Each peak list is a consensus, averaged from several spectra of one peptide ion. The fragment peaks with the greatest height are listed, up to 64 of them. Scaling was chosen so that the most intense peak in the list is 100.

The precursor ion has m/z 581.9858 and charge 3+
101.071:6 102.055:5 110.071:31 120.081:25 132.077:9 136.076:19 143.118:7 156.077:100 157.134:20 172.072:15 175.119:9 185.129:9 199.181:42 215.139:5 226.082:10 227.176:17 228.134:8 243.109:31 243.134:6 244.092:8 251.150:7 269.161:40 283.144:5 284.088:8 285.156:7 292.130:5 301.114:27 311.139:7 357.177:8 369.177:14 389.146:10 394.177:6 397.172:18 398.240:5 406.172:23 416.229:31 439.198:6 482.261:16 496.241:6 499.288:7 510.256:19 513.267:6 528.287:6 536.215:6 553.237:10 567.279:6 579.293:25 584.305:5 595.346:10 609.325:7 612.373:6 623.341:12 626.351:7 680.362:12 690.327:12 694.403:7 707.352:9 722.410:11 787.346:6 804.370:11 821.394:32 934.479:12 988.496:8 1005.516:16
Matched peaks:
Q immonium: 101.071
E immonium: 102.055
H immonium: 110.071
F immonium: 120.081
Y immonium: 136.076
y1: 156.077
int AI-CO: 157.134
int GN: 172.072
int AI: 185.129
a2: 199.181
int EL-CO: 215.139
int NE-H2O: 226.082
b2: 227.176
int IN: 228.134
int NQ: 243.109
int EL: 243.134
int NE: 244.092
y2-H2O: 251.150
y2: 269.161
int YF-CO: 283.144
int LGN: 285.156
int QY: 292.130
int GNE: 301.114
int YF: 311.139
int NEL: 357.177
b4: 398.240
int NQY: 406.172
y3: 416.229
int QYF: 439.198
b5-NH3: 510.256
int NQYF: 553.237
y4: 579.293
b6-NH3: 623.341
y5-NH3: 690.327
y5: 707.352
b7-NH3: 722.410
y6-NH3: 804.370
y6: 821.394
y7: 934.479
y8-NH3: 988.496
y8: 1005.516
Match: LLGNELVAINQYFLH (99%)
Molecular formula: C82H126N20O22
Calculated mass: 1742.9356 Da
Share of listed intensity explained: 78%
Backbone bonds with an ion: 10 of 14
Organism: Escherichia coli
Order not shown by the fragments: G3-N4, E5-V7

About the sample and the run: Organism: Escherichia coli. Fragmentation | HCD.